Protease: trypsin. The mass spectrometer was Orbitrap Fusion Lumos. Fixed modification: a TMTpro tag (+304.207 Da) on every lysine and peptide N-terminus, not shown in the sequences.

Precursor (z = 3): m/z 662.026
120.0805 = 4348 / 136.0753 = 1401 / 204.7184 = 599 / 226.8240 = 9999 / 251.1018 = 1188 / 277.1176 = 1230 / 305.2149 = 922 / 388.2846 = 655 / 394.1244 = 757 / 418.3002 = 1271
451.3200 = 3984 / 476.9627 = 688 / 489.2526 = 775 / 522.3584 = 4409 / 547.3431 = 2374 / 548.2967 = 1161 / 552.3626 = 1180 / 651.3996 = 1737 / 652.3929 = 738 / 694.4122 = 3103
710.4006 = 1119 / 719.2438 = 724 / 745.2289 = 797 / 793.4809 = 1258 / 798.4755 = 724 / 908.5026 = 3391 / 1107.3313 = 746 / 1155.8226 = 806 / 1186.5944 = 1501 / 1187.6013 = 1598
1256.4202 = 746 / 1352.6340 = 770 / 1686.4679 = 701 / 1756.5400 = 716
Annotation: 120.08 F immonium, 136.08 Y immonium, 277.12 internal EF, 305.21 tag ion, 394.12 internal DYD, 418.30 b1, 451.32 y1, 522.36 y2, 547.34 b2, 651.40 y3, 694.41 b3, 793.48 b4, 798.48 y4, 908.50 b5, 1186.59 b7, 1187.60 b7 13C
Best hit: LEFVDYDFEAK (0.99)
PTMs: only the fixed ones; Matched intensity: 59%; Cleavages seen: 9 of 10; Protein: Large ribosomal subunit protein bL17 (rplQ, Q6MJ37); Observed mass: 1983.056 Da; Specificity: one end was not made by the enzyme; Order not fixed by the main ion series: Y6-D7